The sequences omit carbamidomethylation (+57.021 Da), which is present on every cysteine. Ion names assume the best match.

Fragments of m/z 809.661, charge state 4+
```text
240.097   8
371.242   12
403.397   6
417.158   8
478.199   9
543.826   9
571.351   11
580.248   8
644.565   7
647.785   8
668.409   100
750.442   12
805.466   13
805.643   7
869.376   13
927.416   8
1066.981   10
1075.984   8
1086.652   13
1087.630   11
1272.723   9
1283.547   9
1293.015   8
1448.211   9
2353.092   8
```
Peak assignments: 371.242 -> y3 +PVR | 571.351 -> y5 +TV | 668.409 -> y6 +P | 805.466 -> y7 +H | 1086.652 -> y10 +PIA | 543.826 -> y10++ | 1272.723 -> y12 +GE | 869.376 -> b15++ | 240.097 -> b2-H2O | 478.199 -> b4-H2O | 1066.981 -> b19-NH3++
Peptide candidates: {"EQTHLDDQSQEAFAHLLGEPIAHPTVPVR": 0.90}
PTMs: none
Elemental formula: C142H219N41O46
Calculated mass: 3234.6058 Da
Matched intensity: 64%
Precursor neutral mass: 3234.615 Da
Order not shown by the fragments: E1-H15, G18-E19, P20-A22, T25-V26, P27-R29

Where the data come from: The enzyme used for digestion was trypsin. The peptide ions were fragmented by HCD; the mass spectrometer was Q Exactive.